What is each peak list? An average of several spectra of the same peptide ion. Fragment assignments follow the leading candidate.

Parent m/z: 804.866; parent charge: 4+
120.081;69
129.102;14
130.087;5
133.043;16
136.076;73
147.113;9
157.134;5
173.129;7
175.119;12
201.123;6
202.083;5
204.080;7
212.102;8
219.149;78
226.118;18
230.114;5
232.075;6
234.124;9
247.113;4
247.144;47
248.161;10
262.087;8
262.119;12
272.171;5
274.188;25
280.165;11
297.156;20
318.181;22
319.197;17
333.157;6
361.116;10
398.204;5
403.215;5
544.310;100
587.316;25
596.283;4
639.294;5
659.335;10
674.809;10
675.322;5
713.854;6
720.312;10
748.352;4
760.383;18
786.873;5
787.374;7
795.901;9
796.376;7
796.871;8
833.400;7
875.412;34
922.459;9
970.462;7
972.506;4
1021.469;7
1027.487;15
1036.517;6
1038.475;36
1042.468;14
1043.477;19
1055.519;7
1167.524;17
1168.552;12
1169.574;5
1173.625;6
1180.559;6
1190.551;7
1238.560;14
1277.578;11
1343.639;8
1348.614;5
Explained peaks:
| m/z | ion |
|---|---|
| 147.113 | y1 +K |
| 248.161 | y2 +T |
| 319.197 | y3 +A |
| 544.310 | y5 +PQ |
| 659.335 | y6 +D |
| 760.383 | y7 +T |
| 875.412 | y8 +D |
| 1038.475 | y9 +Y |
| 1167.524 | y10 +E |
| 1238.560 | y11 +A |
| 247.144 | b2 +FV |
| 318.181 | b3 +A |
| 1055.519 | b10 |
| 713.854 | b14++ |
| 129.102 | y1-H2O |
| 130.087 | y1-NH3 |
| 786.873 | b15-NH3++ |
| 219.149 | a2 |
| 202.083 | internal-NS |
| 204.080 | internal-C[Carbamidomethyl]A-CO |
| 212.102 | internal-QT-H2O |
| 226.118 | internal-PQ |
| 230.114 | internal-QT |
| 232.075 | internal-C[Carbamidomethyl]A |
| 262.087 | internal-TC[Carbamidomethyl] |
| 297.156 | internal-PQA |
| 361.116 | internal-C[Carbamidomethyl]AE |
| 398.204 | internal-PQAT |
| 120.081 | F immonium |
| 133.043 | C(cam) immonium |
| 136.076 | Y immonium |
| 787.374 | b15-NH3++ 13C |
First choice: FVALDDTGHVINSGYQTC[Carbamidomethyl]AEYDTDPQATK (confidence 99%)
Residues the ladder does not order: F1-V2, L4-V10, I11-G14, Y15-C18, P25-Q26

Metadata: The biological source of the sample is Escherichia coli. These are HCD spectra.